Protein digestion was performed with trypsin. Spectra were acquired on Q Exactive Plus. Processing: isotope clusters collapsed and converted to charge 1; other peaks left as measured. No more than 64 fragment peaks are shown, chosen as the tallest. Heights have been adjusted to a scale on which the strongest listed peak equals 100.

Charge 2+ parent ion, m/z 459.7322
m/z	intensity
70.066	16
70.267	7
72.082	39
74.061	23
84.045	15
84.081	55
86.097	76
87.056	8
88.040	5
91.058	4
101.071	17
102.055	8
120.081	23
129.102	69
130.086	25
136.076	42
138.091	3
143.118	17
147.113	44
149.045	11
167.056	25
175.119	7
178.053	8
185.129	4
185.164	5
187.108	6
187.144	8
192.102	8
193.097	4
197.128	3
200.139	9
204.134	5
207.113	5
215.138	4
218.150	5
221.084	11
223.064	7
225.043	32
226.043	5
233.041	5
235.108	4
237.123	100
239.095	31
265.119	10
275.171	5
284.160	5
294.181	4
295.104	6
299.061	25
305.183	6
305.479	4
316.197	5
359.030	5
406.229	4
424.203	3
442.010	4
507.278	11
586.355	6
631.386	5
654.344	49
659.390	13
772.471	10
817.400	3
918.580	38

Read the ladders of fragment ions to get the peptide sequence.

The precursor has m/z 459.7322 and charge 2+, which gives a neutral mass of 917.450 Da.

y series, C-terminal end first, starting from the mass of water plus a proton (19.018):
y1 147.113: +128.095 = K
y2 218.150: +71.037 = A
y3 305.183: +87.033 = S
y4 406.229: +101.046 = T
y5 507.278: +101.049 = T
y6 654.344: +147.066 = F
y7 817.400: +163.056 = Y
From the last y ion to the intact peptide (MH+): 101.06 = T

Sequence matched: TYFTTSAK (theoretical mass 917.449 Da).

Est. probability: 0.99
Annotated peaks:
y1+: 147.113
y2+: 218.150
y3+: 305.183
y4+: 406.229
y5+: 507.278
y6+: 654.344
y7+: 817.400
b2+: 265.119
y1-H2O+: 129.102
y1-NH3+: 130.086
y2-H2O+: 200.139
a1+: 74.061
a2+: 237.123
Imm-K-NH3: 84.081
Imm-F: 120.081
Imm-Y: 136.076